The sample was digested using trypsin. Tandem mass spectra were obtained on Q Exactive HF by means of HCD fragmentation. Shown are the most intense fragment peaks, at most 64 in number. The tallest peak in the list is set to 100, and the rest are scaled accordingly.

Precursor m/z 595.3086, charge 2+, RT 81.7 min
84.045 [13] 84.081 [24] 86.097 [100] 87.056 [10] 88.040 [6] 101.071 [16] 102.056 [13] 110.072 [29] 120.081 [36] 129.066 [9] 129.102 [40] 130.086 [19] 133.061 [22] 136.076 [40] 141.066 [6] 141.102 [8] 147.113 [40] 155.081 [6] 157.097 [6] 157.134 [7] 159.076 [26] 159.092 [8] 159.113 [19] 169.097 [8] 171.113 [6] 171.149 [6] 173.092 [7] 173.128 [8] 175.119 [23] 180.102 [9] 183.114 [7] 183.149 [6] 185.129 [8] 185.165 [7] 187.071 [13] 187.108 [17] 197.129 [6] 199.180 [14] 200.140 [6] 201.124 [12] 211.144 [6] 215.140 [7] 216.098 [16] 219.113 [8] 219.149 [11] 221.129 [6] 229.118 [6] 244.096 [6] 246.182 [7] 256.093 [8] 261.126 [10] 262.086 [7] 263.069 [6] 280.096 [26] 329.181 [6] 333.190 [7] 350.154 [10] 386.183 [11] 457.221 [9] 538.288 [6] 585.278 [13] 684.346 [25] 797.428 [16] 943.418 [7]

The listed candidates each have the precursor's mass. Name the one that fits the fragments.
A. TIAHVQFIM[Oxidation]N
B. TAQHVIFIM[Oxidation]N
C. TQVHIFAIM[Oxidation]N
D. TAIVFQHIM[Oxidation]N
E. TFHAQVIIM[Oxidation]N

E, i.e. TFHAQVIIM[Oxidation]N.

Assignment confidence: high, 99%
Peak labels:
| m/z | ion |
|---|---|
| 84.05 | Q-NH3 immonium |
| 86.10 | L/I immonium |
| 87.06 | N immonium |
| 101.07 | Q immonium |
| 110.07 | H immonium |
| 120.08 | F immonium |
| 133.06 | y1 |
| 216.10 | y2-CH4SO |
| 221.13 | a2 |
| 262.09 | y2-H2O |
| 263.07 | y2-NH3 |
| 280.10 | y2 |
| 329.18 | y3-CH4SO |
| 386.18 | b3 |
| 457.22 | b4 |
| 585.28 | b5 |
| 684.35 | b6 |
| 797.43 | b7 |